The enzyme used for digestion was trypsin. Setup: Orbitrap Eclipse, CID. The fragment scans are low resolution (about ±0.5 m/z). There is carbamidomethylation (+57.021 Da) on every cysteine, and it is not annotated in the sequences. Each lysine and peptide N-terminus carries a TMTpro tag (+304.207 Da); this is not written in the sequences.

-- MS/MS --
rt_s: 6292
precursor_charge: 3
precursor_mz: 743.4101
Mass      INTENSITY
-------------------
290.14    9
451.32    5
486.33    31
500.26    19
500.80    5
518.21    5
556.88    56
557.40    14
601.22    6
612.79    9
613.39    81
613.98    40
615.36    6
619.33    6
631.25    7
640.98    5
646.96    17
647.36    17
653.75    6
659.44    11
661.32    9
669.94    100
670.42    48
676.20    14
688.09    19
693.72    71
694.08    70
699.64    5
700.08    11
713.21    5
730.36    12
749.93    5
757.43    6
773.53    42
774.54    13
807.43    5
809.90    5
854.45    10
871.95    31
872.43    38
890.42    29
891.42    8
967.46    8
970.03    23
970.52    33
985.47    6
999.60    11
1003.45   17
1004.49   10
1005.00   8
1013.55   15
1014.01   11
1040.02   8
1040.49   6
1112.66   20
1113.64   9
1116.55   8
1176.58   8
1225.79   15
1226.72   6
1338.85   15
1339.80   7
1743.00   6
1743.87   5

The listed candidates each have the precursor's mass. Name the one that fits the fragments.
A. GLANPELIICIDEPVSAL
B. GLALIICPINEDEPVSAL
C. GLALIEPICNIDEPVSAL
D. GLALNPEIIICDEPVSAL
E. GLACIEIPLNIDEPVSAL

GLALNPEIIICDEPVSAL, choice D.

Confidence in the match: 99%
Assignments:
y3: 290.14
y5: 486.33
y6: 615.36
y7: 730.36
y8: 890.42
y9: 1003.45
y10: 1116.55
b4: 659.44
b5: 773.53
b7: 999.60
b8: 1112.66
b8++: 556.88
b9: 1225.79
b9++: 613.39
b10: 1338.85
b10++: 669.94
b11++: 749.93
b12++: 807.43
b13: 1743.00
b13++: 871.95
b15++: 970.52
b16++: 1013.55
y9-H2O: 985.47
b17-H2O++: 1040.02
b5 isotope: 774.54
y8 isotope: 891.42
y9 isotope: 1004.49
b8 isotope: 1113.64
b9 isotope: 1226.72
b10 isotope: 1339.80
b13 isotope: 1743.87